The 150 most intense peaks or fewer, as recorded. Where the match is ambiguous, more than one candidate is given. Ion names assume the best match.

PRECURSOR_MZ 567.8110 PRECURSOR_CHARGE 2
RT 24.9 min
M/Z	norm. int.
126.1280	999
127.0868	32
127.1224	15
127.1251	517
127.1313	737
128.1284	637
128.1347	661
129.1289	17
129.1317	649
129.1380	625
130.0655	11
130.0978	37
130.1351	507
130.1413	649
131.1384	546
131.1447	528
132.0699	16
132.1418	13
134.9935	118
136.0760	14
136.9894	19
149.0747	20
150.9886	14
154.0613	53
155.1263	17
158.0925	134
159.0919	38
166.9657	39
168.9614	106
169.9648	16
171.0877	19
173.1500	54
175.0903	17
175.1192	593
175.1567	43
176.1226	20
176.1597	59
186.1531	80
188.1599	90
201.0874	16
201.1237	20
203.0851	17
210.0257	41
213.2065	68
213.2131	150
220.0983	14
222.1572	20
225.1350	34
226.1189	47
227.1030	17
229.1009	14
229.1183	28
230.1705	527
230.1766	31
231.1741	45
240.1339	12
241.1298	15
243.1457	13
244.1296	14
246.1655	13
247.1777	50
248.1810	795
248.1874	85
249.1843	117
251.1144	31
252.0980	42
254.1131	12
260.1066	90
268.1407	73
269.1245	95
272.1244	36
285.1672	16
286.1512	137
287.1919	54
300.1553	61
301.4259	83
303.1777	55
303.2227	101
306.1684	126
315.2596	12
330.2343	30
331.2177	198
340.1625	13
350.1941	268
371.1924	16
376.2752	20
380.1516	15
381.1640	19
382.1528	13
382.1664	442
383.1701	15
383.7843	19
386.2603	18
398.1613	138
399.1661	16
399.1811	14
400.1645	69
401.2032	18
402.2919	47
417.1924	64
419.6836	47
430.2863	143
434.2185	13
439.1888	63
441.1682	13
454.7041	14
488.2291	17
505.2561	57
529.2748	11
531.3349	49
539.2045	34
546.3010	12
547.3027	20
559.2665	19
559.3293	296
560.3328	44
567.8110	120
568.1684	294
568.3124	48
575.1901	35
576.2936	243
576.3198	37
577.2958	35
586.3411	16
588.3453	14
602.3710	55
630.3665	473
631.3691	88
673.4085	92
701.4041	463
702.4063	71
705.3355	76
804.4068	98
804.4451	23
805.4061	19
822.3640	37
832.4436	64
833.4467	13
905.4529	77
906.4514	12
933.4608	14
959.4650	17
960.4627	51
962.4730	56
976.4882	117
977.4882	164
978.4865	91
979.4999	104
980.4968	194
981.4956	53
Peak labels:
126.13,reporter
127.12,reporter
127.13,reporter
127.13,reporter
128.13,reporter
128.13,reporter
129.13,reporter
129.13,reporter
129.14,reporter
130.14,reporter
130.14,reporter
131.14,reporter
131.14,reporter
132.14,reporter iso1
158.09,y1-NH3
175.12,y1
176.12,y1 iso1
230.17,cleaved tag
231.17,cleaved tag iso1
254.11,internal EAA-H2O
272.12,internal EAA
285.17,y2-H2O
286.15,y2-NH3
300.16,internal VEA
303.18,y2
303.22,a1
331.22,b1
371.19,internal VEAA
402.29,a2
417.19,y3-NH3
430.29,b2
434.22,y3
488.23,y4-NH3
505.26,y4
531.33,a3
559.27,y5-NH3
559.33,b3
560.33,b3 iso1
567.81,prec++
568.31,prec++ iso1
576.29,y5
577.30,y5 iso1
602.37,a4
630.37,b4
631.37,b4 iso1
673.41,a5
701.40,b5
702.41,b5 iso1
705.34,y6
804.41,y7
804.45,a6
805.41,y7 iso1
832.44,b6
833.45,b6 iso1
Suggested sequence: [TMT6plex]-TVEAAMQR
P(correct): 0.99
PTMs: a TMT 6/10/11-plex tag on the N-terminus | Molecular formula: C44[13C]4H84N13[15N]O15S | Calculated mass: 1133.6066 Da | Mass error: +0.8 ppm | Matched intensity: 67% | Cleavages seen: 7 of 7 | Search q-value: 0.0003 | From protein: F-box only protein 22 (Fbxo22, Q78JE5) | Organism: Mus musculus | Measured neutral mass: 1133.607 Da

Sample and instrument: Species: Mus musculus. Hippocampus extracted with RIPA; insoluble pellet in 8 M urea/2% SDS, in-gel digestion, TMT labeling, basic pH RP-HPLC into 80 fractions, 2.5 h C18 nanoLC gradient, Q Exactive HF data-dependent MS/MS. Conditions of this sample: run type: fraction series; material: hippocampus; time: 12 months of age; extract: RIPA-insoluble fraction (8 M urea, 2% SDS); tmt mix: wild type and N40K transgenic; fraction: 34. Enzyme used for proteolysis: trypsin. MS/MS on Q Exactive HF, fragmentation by HCD.